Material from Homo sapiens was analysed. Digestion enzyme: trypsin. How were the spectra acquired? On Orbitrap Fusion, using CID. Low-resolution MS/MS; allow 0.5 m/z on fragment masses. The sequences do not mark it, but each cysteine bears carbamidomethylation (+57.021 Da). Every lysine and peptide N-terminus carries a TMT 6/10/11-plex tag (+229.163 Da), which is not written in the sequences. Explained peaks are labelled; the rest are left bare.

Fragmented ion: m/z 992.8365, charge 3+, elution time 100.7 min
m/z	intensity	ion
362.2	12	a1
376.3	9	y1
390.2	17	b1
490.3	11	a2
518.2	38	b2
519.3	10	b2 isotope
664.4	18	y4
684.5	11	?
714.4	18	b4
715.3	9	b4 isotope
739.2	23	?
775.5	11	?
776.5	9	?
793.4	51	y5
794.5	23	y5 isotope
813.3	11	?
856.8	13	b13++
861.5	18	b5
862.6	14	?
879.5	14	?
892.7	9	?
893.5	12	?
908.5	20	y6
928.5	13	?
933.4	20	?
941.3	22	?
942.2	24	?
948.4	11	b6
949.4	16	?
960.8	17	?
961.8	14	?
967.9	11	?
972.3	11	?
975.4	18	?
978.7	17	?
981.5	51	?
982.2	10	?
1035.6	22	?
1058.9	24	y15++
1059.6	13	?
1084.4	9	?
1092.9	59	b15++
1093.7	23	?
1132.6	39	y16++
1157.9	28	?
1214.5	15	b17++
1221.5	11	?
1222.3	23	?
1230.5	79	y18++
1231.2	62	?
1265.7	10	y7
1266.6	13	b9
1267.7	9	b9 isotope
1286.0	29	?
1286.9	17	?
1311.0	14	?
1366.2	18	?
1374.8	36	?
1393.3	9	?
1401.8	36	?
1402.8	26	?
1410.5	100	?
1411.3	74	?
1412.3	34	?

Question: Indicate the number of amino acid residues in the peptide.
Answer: Length: 20 residues.

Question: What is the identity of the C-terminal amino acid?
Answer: Residue: lysine (K).

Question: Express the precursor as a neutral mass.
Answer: It comes to 2975.488 Da, via (m/z − 1.00728) × 3.

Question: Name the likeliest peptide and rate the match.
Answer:
* CQPVFSFGNSEQTKDENSSK	firm, 99%